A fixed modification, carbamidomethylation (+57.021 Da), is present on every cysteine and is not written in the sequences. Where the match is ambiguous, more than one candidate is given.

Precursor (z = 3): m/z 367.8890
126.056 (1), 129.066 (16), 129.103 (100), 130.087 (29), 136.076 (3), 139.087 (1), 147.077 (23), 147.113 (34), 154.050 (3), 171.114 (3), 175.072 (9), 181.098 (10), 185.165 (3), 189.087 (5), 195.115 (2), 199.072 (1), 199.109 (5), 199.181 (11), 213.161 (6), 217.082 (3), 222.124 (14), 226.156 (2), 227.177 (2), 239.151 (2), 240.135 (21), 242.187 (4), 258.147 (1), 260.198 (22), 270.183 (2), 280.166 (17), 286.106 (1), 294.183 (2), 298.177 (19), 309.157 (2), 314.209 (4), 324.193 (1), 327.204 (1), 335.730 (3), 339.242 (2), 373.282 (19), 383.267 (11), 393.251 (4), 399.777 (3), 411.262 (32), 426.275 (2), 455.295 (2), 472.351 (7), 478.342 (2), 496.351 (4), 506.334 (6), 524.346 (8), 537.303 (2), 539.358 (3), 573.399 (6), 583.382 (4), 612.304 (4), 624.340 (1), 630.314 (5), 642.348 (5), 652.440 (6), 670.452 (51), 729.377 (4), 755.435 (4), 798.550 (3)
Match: SSQ(+0.98)KPTVLIK
Estimated probability: 0.99
Mods: deamidation on Q3 | Molecular formula: C49H88N12O16 | Error: +0.9 ppm | Bonds covered: 8 of 9 | Organism: Homo sapiens | Measured neutral mass: 1100.645 Da
Peak annotations:
y1	147.113
y2	260.198
y3	373.282
y4	472.351
y5	573.399
y6	670.452
y6++	335.730
y7	798.550
y7++	399.777
b2	175.072
b6	630.314
b7	729.377
y1-H2O	129.103
y1-NH3	130.087
y2-H2O	242.187
y6-H2O	652.440
y8-H2O++	455.295
b3-H2O	286.106
b6-H2O	612.304
a2	147.077
internal-PTV-H2O	280.166
internal-PTV	298.177
internal-TVL	314.209
internal-KPT	327.204
internal-PTVL	411.262
internal-KPTV	426.275
internal-PTVLI	524.346

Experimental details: The sample was taken from Homo sapiens. Proteolytic enzyme: trypsin. Fragmentation was done with HCD.